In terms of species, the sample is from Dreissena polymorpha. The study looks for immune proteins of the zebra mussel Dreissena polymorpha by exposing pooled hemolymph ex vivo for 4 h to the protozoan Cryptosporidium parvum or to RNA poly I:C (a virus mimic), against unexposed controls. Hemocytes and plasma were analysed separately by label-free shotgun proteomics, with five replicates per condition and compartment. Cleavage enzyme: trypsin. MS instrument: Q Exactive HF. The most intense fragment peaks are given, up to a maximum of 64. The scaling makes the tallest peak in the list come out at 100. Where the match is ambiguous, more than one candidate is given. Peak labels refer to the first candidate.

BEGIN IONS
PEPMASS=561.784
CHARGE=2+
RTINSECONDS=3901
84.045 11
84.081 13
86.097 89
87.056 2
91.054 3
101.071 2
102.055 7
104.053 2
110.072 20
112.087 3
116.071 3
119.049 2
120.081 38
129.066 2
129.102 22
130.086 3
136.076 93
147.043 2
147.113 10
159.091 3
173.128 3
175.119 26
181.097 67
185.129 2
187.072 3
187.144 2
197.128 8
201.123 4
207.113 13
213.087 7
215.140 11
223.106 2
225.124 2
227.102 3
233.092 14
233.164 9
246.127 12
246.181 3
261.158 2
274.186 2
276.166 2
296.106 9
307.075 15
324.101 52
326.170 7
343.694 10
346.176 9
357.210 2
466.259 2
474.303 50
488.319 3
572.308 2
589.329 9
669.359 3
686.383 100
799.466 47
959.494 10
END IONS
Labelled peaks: 175.119 -> y1+, 274.186 -> y2+, 474.303 -> y4+, 589.329 -> y5+, 686.383 -> y6+, 343.694 -> y6++, 799.466 -> y7+, 959.494 -> y8+, 324.101 -> b2+, 572.308 -> y5-NH3+, 669.359 -> y6-NH3+, 296.106 -> a2+, 173.128 -> int(LS-CO), 201.123 -> int(LS), 213.087 -> int(PD), 326.170 -> int(LPD), 86.097 -> Imm-L/I, 112.087 -> Imm-R-NH3, 136.076 -> Imm-Y
Ranked matches:
* YC[Carbamidomethyl]LPDLSVR	confident, 99%
Calculated mass: 1121.5539 Da
Matched intensity: 61%
Cleavages seen: 7 of 8
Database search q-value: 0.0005
From protein: Uncharacterized protein (DPMN_045246, A0A9D4HZQ6)
Protein's organism: Dreissena polymorpha
Observed mass: 1121.553 Da
Stretches of unproven order: L6-S7